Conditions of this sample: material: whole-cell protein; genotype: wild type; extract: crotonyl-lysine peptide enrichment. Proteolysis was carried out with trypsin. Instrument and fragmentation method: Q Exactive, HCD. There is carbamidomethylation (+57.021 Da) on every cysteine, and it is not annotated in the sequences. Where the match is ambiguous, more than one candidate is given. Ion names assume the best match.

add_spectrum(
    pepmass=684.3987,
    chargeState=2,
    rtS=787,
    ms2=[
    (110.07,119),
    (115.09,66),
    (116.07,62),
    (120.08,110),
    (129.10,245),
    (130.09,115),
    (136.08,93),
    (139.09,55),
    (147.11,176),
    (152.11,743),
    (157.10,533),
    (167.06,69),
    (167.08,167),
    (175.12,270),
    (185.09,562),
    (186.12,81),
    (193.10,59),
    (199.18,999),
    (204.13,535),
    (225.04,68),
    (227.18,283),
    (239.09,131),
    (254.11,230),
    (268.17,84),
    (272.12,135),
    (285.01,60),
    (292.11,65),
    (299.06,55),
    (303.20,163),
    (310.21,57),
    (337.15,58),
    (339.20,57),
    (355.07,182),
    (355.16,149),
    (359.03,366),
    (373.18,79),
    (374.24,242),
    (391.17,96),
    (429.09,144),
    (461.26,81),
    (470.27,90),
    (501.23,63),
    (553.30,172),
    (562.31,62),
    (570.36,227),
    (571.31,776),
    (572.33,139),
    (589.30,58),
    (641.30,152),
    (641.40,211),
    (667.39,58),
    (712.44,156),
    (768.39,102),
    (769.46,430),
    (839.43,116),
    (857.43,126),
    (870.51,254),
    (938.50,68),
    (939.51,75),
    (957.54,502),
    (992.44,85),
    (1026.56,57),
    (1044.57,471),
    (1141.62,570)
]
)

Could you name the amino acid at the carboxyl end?
Lysine (K).

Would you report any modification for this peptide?
Yes. Modification entry: crotonylation on K10.

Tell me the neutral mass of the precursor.
1366.783 Da, found by subtracting 1.00728 from the m/z and multiplying the difference by 2.

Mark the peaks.
147.11 [y1], 204.13 [y2], 303.20 [y3], 374.24 [y4], 570.36 [y5], 641.40 [y6], 712.44 [y7], 769.46 [y8], 870.51 [y9], 957.54 [y10], 1044.57 [y11], 1141.62 [y12], 571.31 [y12^2], 227.18 [b2], 129.10 [y1-H2O], 130.09 [y1-NH3], 186.12 [y2-H2O], 470.27 [y10-H2O^2], 1026.56 [y11-H2O], 562.31 [y12-H2O^2], 199.18 [a2], 157.10 [internal-VG], 167.08 [internal-PS-H2O], 185.09 [internal-PS], 254.11 [internal-PSS-H2O], 268.17 [internal-AK(cr)], 272.12 [internal-PSS], 339.20 [internal-AAK(cr)], 501.23 [internal-PSSTGA]

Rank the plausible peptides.
IIPSSTGAAK(cr)AVGK, probable

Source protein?
Glyceraldehyde-3-phosphate dehydrogenase A (gapA, P0A9B4), residues 204 to 217.

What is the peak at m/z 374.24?
You are looking at y4 at m/z 374.24, which corresponds to the last 4 residues (AVGK), charge 1+.

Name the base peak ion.
Ion a2 is the peak at m/z 199.18: the first 2 residues (II), charge 1+, minus CO.

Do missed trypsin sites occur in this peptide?
There are none.